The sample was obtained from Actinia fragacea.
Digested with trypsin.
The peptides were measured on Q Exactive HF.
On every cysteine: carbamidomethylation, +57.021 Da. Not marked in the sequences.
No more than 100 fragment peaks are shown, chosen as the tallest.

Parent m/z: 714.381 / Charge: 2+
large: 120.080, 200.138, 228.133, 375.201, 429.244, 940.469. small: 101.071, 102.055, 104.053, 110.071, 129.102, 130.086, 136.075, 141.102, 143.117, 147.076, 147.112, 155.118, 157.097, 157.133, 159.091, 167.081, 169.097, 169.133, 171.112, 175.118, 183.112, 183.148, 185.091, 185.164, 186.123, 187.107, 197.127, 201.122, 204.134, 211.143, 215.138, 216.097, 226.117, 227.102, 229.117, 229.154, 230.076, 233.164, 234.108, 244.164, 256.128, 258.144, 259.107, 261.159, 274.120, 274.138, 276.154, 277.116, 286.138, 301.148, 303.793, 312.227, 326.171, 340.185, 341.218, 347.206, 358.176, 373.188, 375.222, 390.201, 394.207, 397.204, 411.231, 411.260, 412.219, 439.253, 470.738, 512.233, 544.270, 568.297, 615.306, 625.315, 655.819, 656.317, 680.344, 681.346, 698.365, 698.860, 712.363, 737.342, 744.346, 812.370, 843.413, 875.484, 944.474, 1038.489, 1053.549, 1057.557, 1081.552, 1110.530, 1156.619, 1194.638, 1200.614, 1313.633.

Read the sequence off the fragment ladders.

The precursor appears at m/z 714.381 with charge 2+; its neutral mass is 1426.747 Da.

The y ladder begins at 19.018 (water plus a proton) and is read from the C-terminus:
y1 147.112: +128.094 = K
y2 204.134: +57.022 = G
y4 429.244: +225.110 = maybe P + Q; order not shown
y5 544.270: +115.026 = D
y6 615.306: +71.036 = A
y7 744.346: +129.040 = E
y8 843.413: +99.067 = V
y9 940.469: +97.056 = P
y10 1053.549: +113.080 = L/I
y11 1200.614: +147.065 = F
End of the y ladder to MH+: 227.14 = maybe A + R, or L/I + N, or Q + V; order not shown

Reading from the N-terminal end, the b series starts at a proton (1.007):
b2 228.133: +227.126 = maybe A + R, or L/I + N, or Q + V; order not shown
b3 375.201: +147.068 = F

These steps get as far as (227.126 Da)FLPVEAD(225.110 Da)GK, leaving the gaps open. Leu and Ile weigh the same, so both are written L.

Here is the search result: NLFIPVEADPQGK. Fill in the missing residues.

227.126 Da is NL, whose residues add up to 227.127.
225.110 Da is PQ, whose residues add up to 225.111.
Whole peptide: calculated 1426.746 Da, measured 1426.747.

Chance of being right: 99%
Peak annotations:
y9	940.469
b3	375.201
F immonium	120.080
y4	429.244
b2	228.133
a2	200.138
internal PVEAD	512.233
y10	1053.549
y1-H2O	129.102
y1	147.112
y9++	470.738
internal PQ	226.117
a3	347.206
internal PV	197.127
y7	744.346
y11	1200.614
y6	615.306
y8	843.413
y2	204.134
internal IP	211.143
Q immonium	101.071
internal IP-CO	183.148
internal VE-CO	201.122
y5	544.270
internal PVE	326.171
internal LF	261.159
internal LF-CO	233.164
y1-NH3	130.086
y2-NH3	187.107
b3-NH3	358.176
internal IPVE	439.253
internal VE	229.117
y4-H2O	411.231
y2-H2O	186.123
internal PV-CO	169.133
internal PVEA	397.204
E immonium	102.055
y4-NH3	412.219